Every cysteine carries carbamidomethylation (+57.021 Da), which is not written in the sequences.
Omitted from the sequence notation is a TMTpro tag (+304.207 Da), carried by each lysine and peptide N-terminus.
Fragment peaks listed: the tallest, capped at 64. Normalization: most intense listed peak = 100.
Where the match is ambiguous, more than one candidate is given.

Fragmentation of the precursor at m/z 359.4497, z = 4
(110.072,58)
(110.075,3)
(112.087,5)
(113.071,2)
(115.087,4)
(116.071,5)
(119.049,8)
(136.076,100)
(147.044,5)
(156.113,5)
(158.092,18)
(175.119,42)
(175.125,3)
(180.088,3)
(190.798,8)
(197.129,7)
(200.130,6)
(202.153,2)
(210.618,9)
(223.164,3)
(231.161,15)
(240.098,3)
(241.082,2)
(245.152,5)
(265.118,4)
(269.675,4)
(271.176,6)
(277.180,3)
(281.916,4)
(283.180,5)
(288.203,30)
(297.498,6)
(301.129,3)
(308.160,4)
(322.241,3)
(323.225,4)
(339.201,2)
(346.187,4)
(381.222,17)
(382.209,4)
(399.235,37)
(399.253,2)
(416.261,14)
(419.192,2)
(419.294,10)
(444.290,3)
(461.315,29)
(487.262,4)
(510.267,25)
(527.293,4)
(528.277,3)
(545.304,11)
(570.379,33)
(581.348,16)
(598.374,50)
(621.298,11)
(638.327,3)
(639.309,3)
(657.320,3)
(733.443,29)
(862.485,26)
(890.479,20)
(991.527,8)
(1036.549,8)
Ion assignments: y1 +R = 175.119; y2 +L = 288.203; y3 +Q = 416.261; y4 +E = 545.304; b1 +R = 461.315; b1++ = 231.161; b2 +H = 598.374; b2+++ = 200.130; b3++ +Y = 381.222; b4 +E = 890.479; b4+++ = 297.498; b5++ +E = 510.267; y1-NH3 = 158.092; y2-NH3 = 271.176; y3-NH3 = 399.235; y4-H2O = 527.293; y4-NH3 = 528.277; y5-NH3 = 657.320; b2-NH3 = 581.348; a2 = 570.379; a3 = 733.443; a4 = 862.485; internal HY = 301.129; immonium H = 110.072; immonium R-NH3 = 112.087; immonium Y = 136.076
Peptide: RHYEEQLR (confidence 0.99)
PTMs: only the fixed ones
Calculated monoisotopic mass: 1433.7700 Da
Precursor error: -0.2 ppm
Matched intensity: 78%
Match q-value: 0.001
Protein match: non-specific serine/threonine protein kinase (TNIK, A0A9F5J380)
Location: 425-432
Species: Python bivittatus
Measured neutral mass: 1433.770 Da

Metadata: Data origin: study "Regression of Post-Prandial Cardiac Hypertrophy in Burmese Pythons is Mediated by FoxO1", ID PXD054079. Material from Python bivittatus was analysed. Recorded for this sample: material: heart ventricle tissue; mixed: pooled feeding timepoints (TMT multiplex). The digesting enzyme was trypsin. The instrument was Q Exactive HF-X. Fragment m/z values are singly charged equivalents where a charge could be assigned, and as recorded otherwise.